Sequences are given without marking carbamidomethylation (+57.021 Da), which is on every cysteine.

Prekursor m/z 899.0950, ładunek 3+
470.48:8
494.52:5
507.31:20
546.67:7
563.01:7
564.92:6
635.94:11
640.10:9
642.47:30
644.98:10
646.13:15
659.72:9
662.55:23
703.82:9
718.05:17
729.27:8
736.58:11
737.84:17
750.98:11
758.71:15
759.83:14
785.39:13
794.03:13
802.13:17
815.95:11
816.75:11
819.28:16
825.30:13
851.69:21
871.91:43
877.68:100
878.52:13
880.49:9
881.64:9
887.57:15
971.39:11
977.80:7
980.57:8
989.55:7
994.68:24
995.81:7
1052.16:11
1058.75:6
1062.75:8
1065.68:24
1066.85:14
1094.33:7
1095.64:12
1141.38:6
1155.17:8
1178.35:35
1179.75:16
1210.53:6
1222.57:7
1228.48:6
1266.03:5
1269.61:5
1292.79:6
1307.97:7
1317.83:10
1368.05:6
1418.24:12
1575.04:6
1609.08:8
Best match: unassigned
Measured neutral mass: 2694.263 Da

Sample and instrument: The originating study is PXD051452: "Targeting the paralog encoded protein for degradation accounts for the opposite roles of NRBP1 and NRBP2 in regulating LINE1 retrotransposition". The material is from Homo sapiens. CHAPS lysis, anti-NRBP1/2 or IgG immunoprecipitation on Protein G Dynabeads, 4–12% Bis-Tris gel, in-gel trypsin digestion; nanoLC C18 on LTQ Orbitrap XL (TOP5) or Orbitrap Elite (TOP25), data-dependent acquisition. Sample conditions: strain: MCF-7; material: cells; extract: immunoprecipitate, in-gel trypsin digest. Enzyme: trypsin. Fragments were measured at unit resolution, so match them within 0.5 m/z.